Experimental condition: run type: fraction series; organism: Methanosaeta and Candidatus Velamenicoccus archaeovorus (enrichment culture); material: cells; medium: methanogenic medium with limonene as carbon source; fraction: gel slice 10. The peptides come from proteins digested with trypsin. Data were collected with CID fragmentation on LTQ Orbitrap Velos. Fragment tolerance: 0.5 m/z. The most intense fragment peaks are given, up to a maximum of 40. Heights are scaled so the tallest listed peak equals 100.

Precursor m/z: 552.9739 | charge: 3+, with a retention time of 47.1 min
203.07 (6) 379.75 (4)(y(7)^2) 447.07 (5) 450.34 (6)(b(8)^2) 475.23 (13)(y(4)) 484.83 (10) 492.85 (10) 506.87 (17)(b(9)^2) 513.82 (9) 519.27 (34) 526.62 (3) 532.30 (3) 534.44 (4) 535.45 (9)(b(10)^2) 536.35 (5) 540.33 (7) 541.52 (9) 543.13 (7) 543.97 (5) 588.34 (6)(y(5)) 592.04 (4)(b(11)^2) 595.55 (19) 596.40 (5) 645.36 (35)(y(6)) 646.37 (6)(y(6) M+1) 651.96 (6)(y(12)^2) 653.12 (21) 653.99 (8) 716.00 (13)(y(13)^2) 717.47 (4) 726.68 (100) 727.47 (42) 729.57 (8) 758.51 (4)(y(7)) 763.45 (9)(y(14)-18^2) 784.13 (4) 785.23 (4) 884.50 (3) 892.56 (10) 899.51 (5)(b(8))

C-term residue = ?
Arginine (R).

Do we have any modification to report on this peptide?
No, nothing to report.

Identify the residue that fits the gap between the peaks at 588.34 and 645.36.
The observed gap, 57.02, agrees with the residue mass of glycine (G), 57.02.

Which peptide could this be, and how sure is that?
ILKPEGFNIGINEGR
Probability: 99%